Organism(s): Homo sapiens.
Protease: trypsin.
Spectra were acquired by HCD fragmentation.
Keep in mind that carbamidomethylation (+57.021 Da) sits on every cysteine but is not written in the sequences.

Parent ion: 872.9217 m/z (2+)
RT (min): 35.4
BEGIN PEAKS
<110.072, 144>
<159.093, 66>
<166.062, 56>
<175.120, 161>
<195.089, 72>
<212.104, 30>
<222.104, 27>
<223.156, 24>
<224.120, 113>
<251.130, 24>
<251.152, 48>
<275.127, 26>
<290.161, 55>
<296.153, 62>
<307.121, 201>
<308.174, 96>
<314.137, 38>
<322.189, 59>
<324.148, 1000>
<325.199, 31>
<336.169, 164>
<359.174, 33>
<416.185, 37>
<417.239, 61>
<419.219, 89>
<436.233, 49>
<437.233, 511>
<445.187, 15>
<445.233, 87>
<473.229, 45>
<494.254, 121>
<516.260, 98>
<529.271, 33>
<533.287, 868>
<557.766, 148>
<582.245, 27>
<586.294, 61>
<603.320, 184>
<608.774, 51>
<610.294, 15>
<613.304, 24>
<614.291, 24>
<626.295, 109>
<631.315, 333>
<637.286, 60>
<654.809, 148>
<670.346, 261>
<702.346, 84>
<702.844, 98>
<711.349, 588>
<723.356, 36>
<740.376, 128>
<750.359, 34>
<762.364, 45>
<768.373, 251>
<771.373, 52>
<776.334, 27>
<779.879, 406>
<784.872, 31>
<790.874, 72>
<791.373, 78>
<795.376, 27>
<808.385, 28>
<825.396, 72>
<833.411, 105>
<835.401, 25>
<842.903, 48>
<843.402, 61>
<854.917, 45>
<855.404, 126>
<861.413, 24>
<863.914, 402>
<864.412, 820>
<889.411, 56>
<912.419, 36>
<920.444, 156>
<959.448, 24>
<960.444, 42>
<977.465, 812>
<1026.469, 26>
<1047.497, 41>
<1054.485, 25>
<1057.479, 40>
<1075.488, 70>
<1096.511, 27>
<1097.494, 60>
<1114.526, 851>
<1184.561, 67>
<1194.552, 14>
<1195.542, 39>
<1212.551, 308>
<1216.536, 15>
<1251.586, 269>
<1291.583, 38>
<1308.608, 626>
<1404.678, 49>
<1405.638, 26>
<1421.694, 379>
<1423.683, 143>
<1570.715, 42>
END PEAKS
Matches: {"WHLGHHGSYHPNFR": "high"}
Mods: none; Formula: C81H105N27O18; Calculated mass: 1743.8131 Da; Intensity explained: 84%; Bonds covered: 13 of 13; Protein: Arylsulfatase G (ARSG, Q96EG1); Position in protein: 138-151; Taxon: Homo sapiens
Marked peaks:
- 110.072: immonium H
- 159.093: immonium W
- 175.120: y1
- 195.089: internal GH
- 212.104: internal PN
- 223.156: internal HL-CO
- 251.152: internal HL
- 275.127: internal HH
- 296.153: a2
- 308.174: internal HLG
- 322.189: y2
- 324.148: b2
- 359.174: internal PNF
- 419.219: b3-H2O
- 436.233: y3
- 437.233: b3
- 445.187: internal HGSY
- 445.233: internal HLGH
- 494.254: b4
- 516.260: y4-NH3
- 533.287: y4
- 557.766: y9(2+)
- 603.320: a5
- 613.304: b5-H2O
- 626.295: y10(2+)
- 631.315: b5
- 654.809: y11(2+)
- 670.346: y5
- 702.346: y12-H2O(2+)
- 702.844: y12-H2O(2+) iso1
- 711.349: y12(2+)
- 740.376: a6
- 750.359: b6-H2O
- 768.373: b6
- 771.373: y13-NH3(2+)
- 779.879: y13(2+)
- 825.396: b7
- 833.411: y6
- 863.914: precursor-H2O(2+)
- 864.412: precursor-NH3(2+)
- 920.444: y7
- 959.448: y8-H2O
- 960.444: y8-NH3
- 977.465: y8
- 1047.497: a9
- 1057.479: b9-H2O
- 1075.488: b9
- 1096.511: y9-H2O
- 1097.494: y9-NH3
- 1114.526: y9
- 1184.561: a10
- 1194.552: b10-H2O
- 1212.551: b10
- 1251.586: y10
- 1308.608: y11
- 1405.638: b12-H2O
- 1421.694: y12
- 1570.715: b13